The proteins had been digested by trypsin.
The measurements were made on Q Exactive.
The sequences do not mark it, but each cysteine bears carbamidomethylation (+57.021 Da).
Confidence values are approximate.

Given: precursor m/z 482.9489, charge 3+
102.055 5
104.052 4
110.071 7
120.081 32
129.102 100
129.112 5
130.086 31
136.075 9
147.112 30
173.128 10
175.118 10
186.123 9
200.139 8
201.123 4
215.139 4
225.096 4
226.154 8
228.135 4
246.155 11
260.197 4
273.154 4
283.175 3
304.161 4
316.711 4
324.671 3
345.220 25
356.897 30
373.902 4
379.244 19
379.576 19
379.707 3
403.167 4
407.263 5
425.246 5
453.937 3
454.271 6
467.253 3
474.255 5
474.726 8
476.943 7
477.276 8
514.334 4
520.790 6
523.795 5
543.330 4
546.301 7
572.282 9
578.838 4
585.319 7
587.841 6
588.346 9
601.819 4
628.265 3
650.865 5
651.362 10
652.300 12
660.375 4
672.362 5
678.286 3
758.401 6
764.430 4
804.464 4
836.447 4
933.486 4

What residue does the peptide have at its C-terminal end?
It is lysine (K).

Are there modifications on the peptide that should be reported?
None to report.

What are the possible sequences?
SGKKLEDGPKFLK
Certainty: secure, 99%
Other possibilities: n/a

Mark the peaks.
102.055 (Imm-E); 120.081 (Imm-F); 129.102 (y1-H2O); 130.086 (y1-NH3); 147.112 (y1); 260.197 (y2); 273.154 (b3); 283.175 (internal GPK); 316.711 (y5++); 345.220 (y6++); 379.707 (b7++); 407.263 (y3); 453.937 (y12+++); 467.253 (y8++); 476.943 (prec-H2O+++); 477.276 (prec-NH3+++); 514.334 (b5); 520.790 (b10++); 523.795 (y9++); 578.838 (y10-H2O++); 585.319 (b11-H2O++); 587.841 (y10++); 650.865 (b12++); 758.401 (b7); 804.464 (y7); 933.486 (y8)